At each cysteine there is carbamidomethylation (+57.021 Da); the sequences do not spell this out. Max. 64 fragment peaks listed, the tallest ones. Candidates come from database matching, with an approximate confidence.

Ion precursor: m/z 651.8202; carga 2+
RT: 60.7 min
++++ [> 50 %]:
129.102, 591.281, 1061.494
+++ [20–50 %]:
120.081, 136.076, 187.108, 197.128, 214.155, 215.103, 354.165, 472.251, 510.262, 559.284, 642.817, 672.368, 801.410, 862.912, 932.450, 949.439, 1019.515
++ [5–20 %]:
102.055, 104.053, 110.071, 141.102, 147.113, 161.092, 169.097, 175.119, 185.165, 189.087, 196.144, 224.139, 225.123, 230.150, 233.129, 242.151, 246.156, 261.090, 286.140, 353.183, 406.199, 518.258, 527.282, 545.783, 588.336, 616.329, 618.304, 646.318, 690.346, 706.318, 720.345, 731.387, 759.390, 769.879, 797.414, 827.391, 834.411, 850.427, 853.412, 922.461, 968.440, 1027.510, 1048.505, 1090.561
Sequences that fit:
  QIEMELSPEAR 99%
Molecular formula: C54H91N15O20S | Monoisotopic mass: 1301.6286 Da | Error: -2.1 ppm | Explained intensity: 32% | Cleavages seen: 8 of 10 | Precursor neutral mass: 1301.626 Da
Peak labels:
102.055 imm. E
104.053 imm. M
175.119 y1
214.155 a2
224.139 b2-H2O
225.123 b2-NH3
242.151 b2
246.156 y2
353.183 b3-H2O
354.165 b3-NH3
472.251 y4
559.284 y5
642.817 precursor-H2O++
672.368 y6
801.410 y7
932.450 y8
1061.494 y9
Probable second peptide in the scan: TSFDYVPEM(+15.99)AK (2+), giving y1 147.113, b2 189.087, y5 591.281, y6 690.346, y7 853.412, y8 968.440

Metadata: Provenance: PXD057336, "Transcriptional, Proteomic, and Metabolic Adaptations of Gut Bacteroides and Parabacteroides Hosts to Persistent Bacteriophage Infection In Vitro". Proteolytic enzyme: trypsin. Instrument: Orbitrap Exploris 480, HCD.